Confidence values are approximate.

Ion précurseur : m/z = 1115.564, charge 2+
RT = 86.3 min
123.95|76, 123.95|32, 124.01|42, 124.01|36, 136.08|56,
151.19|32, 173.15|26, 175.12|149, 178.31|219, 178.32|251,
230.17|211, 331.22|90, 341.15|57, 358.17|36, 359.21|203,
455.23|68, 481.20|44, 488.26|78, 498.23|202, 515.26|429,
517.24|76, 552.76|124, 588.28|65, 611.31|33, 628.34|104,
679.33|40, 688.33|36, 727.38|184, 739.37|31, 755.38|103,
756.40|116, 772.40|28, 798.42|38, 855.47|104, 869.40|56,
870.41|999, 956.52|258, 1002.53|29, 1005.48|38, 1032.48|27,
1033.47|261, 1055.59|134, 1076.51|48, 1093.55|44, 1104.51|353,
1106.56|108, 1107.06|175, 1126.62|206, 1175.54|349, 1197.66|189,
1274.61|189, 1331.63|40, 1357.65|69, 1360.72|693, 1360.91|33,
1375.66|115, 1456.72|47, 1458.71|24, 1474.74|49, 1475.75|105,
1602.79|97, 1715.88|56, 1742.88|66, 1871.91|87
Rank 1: [TMT6plex]-EED[Dehydrated]GIDYAAVTVQLPGGER 0.85
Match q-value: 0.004; Stretches of unproven order: D3-I5, P15-E18
Interpreted peaks: y1 (175.12); y5 (515.26); y6 (628.34); y7 (756.40); y8 (855.47); y9 (956.52); y10 (1055.59); y11 (1126.62); y12 (1197.66); y13 (1360.72); y14 (1475.75); y17 (1742.88); y18 (1871.91); b1 (359.21); b2 (488.26); b5 (755.38); b6 (870.41); b7 (1033.47); b8 (1104.51); b9 (1175.54); b10 (1274.61); b11 (1375.66); b12 (1474.74); b13 (1602.79); b14 (1715.88); y5-NH3 (498.23); y6-NH3 (611.31); y7-NH3 (739.37); b11-H2O (1357.65); b12-H2O (1456.72); a1 (331.22); a5 (727.38); a7 (1005.48); a8 (1076.51); p-H2O++ (1106.56); p-NH3++ (1107.06); PGGE internal (341.15); imm(Y) (136.08); cleaved tag (230.17)

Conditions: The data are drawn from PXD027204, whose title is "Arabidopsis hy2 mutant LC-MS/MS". Sample: Arabidopsis thaliana. Recorded for this sample: strain: Col-4; material: seedlings; genotype: wild type; medium: half-strength Murashige and Skoog, 1% sucrose, agar; fraction: 5. Digestion was done with trypsin. Instrument: Orbitrap Fusion Lumos, HCD.